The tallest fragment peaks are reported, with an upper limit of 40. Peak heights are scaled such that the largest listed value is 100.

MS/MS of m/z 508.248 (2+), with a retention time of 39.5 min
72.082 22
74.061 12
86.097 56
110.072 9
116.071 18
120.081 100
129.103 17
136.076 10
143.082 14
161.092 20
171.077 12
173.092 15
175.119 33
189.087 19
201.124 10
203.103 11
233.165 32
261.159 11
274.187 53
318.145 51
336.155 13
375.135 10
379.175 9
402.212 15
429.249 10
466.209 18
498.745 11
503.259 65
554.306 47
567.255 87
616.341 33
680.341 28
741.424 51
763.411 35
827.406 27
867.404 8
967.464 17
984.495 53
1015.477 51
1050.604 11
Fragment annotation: 175.119 [y1 +R]; 379.175 [y3 +GM(ox)]; 466.209 [y4 +S]; 567.255 [y5 +T]; 680.341 [y6 +I]; 827.406 [y7 +F]; 189.087 [b2 +ST]; 336.155 [b3 +F]; 402.212 [y4-CH4SO]; 503.259 [y5-CH4SO]; 616.341 [y6-CH4SO]; 763.411 [y7-CH4SO]; 171.077 [b2-H2O]; 318.145 [b3-H2O]; 161.092 [a2]; 233.165 [internal FI-CO]; 261.159 [internal FI]; 74.061 [immonium T]; 86.097 [immonium L/I]; 120.081 [immonium F]
Candidate: STFITSGM(ox)R
Estimated probability: 0.99
Close rivals: -
PTMs: oxidation on M8 | Intensity explained: 60% | Backbone bonds with an ion: 6 of 8 | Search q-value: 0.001 | Protein: Phospholipid transfer protein (PLTP, P55058) | Location: 169-177 | Observed mass: 1014.481 Da

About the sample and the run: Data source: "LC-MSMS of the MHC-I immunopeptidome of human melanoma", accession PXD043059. The sample analysed here came from Homo sapiens. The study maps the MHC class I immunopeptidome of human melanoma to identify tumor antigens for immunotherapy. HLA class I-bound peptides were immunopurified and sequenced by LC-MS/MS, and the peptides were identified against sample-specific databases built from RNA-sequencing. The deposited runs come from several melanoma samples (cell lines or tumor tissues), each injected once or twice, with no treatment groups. The sample: extract: MHC class I immunoprecipitated peptides. The peptides were measured without protease digestion. Instrument = orbitrap.